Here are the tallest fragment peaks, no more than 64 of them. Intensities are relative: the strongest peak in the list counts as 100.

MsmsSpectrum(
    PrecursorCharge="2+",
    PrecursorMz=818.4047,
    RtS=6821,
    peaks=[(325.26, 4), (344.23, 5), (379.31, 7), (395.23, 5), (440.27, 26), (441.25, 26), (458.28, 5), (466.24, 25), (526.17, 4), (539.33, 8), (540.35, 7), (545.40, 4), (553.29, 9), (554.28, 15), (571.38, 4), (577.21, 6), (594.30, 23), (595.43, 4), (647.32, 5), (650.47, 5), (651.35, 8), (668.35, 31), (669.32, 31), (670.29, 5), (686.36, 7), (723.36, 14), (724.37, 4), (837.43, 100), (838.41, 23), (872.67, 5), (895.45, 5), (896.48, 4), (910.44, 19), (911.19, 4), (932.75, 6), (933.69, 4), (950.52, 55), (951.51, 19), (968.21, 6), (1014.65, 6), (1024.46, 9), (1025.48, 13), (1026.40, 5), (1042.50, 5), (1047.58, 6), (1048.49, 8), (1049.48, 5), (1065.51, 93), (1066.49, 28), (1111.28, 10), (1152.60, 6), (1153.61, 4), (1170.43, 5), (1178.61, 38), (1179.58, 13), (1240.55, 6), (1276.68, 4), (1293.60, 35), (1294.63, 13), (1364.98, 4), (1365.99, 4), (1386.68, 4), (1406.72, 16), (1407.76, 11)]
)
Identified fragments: [(325.26, "b3-H2O"), (379.31, "y3"), (440.27, "b4-H2O"), (458.28, "b4"), (466.24, "y4"), (553.29, "b5-H2O"), (554.28, "b5-NH3"), (571.38, "b5"), (577.21, "y5-NH3"), (594.30, "y5"), (595.43, "y5 iso1"), (647.32, "y11++"), (668.35, "b6-H2O"), (669.32, "b6-NH3"), (670.29, "b6-NH3 iso1"), (686.36, "b6"), (723.36, "y6"), (724.37, "y6 iso1"), (837.43, "y7"), (838.41, "y7 iso1"), (895.45, "b8-H2O"), (950.52, "y8"), (951.51, "y8 iso1"), (1024.46, "b9-H2O"), (1025.48, "b9-NH3"), (1026.40, "b9-NH3 iso1"), (1042.50, "b9"), (1047.58, "y9-H2O"), (1048.49, "y9-NH3"), (1049.48, "y9-NH3 iso1"), (1065.51, "y9"), (1066.49, "y9 iso1"), (1152.60, "b10-H2O"), (1178.61, "y10"), (1179.58, "y10 iso1"), (1240.55, "b11-NH3"), (1276.68, "y11-NH3"), (1293.60, "y11"), (1294.63, "y11 iso1"), (1386.68, "b12-H2O"), (1406.72, "y12"), (1407.76, "y12 iso1")]
Assignment: QTIDLDINEQSFGR
Match probability: 0.40
Alternatives: QTLDLDINEQSFGR [0.40]; QTIDIDINEQSFGR [0.15]
Leucine and isoleucine cannot be told apart here.

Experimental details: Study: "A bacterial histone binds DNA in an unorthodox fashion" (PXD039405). Digestion protease: trypsin. The fragments were produced by CID. Fragment tolerance: 0.5 m/z.